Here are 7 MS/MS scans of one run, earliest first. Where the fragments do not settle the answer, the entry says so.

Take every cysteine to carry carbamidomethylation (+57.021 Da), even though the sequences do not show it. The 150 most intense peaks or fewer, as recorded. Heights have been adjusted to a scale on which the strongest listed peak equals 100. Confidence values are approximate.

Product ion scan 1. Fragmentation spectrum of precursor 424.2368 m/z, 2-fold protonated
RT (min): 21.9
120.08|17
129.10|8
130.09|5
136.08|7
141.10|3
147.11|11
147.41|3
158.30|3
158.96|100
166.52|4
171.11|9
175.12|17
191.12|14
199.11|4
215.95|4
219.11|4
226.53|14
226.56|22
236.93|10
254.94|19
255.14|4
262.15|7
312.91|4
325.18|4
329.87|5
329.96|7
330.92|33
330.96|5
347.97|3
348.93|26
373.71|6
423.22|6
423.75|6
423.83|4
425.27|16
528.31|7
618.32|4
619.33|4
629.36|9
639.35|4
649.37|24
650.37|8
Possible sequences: none found

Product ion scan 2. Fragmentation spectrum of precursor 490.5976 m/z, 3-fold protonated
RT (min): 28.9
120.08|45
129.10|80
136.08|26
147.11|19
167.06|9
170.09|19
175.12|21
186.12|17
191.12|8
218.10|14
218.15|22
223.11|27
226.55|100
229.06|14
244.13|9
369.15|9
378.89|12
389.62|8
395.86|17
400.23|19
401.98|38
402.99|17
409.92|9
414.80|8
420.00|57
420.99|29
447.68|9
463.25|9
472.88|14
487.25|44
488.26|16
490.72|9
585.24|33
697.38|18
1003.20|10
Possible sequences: not identified

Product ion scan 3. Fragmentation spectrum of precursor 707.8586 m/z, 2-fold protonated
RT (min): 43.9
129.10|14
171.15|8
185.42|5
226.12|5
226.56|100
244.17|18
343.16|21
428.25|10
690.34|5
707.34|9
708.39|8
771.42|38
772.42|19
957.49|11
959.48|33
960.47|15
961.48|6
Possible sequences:
#1 LGGDIGMPNGQTVR [60%]
#2 anything else [40%]
Peaks accounted for: [(343.16, "b4"), (771.42, "y7"), (772.42, "y7 iso1"), (959.48, "y9")]

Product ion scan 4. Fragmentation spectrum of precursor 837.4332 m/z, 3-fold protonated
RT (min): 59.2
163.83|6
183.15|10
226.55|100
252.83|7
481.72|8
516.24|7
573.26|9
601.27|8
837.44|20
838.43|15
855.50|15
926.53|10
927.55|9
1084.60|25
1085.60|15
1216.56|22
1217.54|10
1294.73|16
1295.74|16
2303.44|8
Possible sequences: none found

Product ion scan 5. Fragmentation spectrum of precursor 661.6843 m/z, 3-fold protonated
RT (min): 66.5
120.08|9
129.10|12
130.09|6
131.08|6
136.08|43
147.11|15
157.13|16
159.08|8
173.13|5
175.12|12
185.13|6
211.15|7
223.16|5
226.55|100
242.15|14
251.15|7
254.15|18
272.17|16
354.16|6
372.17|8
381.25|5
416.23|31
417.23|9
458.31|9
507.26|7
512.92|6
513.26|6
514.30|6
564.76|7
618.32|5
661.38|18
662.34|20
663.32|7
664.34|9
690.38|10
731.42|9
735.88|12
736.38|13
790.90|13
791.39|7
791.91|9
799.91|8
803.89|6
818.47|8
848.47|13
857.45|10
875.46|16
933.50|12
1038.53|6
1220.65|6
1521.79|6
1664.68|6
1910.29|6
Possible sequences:
#1 ASILQSYSSLDKPAEFVK [90%]
Error: -2.5 ppm | Explained intensity: 31% | Protein match: Fatty acid synthase subunit alpha (FOMPIDRAFT_96274, S8EEG1) | Position in protein: 965-982
Peaks accounted for: [(120.08, "F immonium"), (129.10, "y1-H2O"), (130.09, "y1-NH3"), (131.08, "a2"), (136.08, "Y immonium"), (147.11, "y1"), (159.08, "b2"), (254.15, "b3-H2O"), (690.38, "y6"), (735.88, "y13^2"), (736.38, "y13^2 iso1"), (790.90, "y14-H2O^2"), (791.39, "y14-H2O^2 iso1"), (799.91, "y14^2"), (933.50, "y8"), (1220.65, "y11")]

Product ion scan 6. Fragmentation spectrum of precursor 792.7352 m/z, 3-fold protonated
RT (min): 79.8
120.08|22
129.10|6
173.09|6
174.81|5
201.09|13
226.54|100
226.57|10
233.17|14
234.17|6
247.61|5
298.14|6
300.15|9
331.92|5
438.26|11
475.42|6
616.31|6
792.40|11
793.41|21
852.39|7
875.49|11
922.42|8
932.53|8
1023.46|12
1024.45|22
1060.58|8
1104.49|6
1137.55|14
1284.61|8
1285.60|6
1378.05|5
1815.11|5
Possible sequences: no confident match

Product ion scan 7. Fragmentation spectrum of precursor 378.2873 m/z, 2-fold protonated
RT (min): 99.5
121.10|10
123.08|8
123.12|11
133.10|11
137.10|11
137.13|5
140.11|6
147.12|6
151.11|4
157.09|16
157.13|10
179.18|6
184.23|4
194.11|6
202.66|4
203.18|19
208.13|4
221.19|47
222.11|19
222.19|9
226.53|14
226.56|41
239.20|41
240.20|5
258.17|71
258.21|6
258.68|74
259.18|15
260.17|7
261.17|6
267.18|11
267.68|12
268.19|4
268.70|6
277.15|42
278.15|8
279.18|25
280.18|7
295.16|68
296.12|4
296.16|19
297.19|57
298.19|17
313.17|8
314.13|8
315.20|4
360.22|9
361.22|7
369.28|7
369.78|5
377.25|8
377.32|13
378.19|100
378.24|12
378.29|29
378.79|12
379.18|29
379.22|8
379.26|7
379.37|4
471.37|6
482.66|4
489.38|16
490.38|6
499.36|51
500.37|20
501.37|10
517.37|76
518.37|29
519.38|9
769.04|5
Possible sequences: none found

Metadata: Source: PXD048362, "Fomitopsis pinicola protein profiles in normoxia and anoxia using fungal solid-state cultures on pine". In terms of species, the sample is from Fomitopsis pinicola. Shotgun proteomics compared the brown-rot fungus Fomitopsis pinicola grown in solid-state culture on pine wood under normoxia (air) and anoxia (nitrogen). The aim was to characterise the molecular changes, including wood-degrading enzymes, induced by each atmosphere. Proteins were proteolysed with trypsin. Mass spectrometer: Orbitrap Exploris 480.